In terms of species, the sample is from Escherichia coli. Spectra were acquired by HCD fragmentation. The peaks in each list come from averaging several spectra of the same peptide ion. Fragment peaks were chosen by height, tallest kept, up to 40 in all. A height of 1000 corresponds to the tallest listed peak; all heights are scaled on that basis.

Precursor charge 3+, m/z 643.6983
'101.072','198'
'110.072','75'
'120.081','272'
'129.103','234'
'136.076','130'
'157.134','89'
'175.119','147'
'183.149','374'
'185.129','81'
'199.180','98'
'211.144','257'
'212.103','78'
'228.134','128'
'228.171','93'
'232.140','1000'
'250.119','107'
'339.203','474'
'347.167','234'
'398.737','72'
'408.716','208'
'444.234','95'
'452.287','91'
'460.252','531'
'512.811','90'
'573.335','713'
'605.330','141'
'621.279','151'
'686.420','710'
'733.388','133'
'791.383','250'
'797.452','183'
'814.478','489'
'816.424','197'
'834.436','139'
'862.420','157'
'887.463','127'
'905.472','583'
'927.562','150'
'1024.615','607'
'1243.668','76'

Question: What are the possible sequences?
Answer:
1. KLDTFQTAPLQLILDGR (99%)

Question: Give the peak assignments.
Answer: 101.072 -> imm. Q, 120.081 -> imm. F, 175.119 -> y1, 183.149 -> internal PL-CO, 211.144 -> internal PL, 232.140 -> y2, 339.203 -> b3-H2O, 347.167 -> y3, 398.737 -> y7-H2O²⁺, 408.716 -> b7-H2O²⁺, 444.234 -> b8-H2O²⁺, 452.287 -> internal PLQL, 460.252 -> y4, 512.811 -> y9²⁺, 573.335 -> y5, 605.330 -> b5, 686.420 -> y6, 733.388 -> b6, 797.452 -> y7-NH3, 814.478 -> y7, 816.424 -> b7-H2O, 834.436 -> b7, 887.463 -> b8-H2O, 905.472 -> b8, 927.562 -> y8, 1024.615 -> y9, 1243.668 -> b11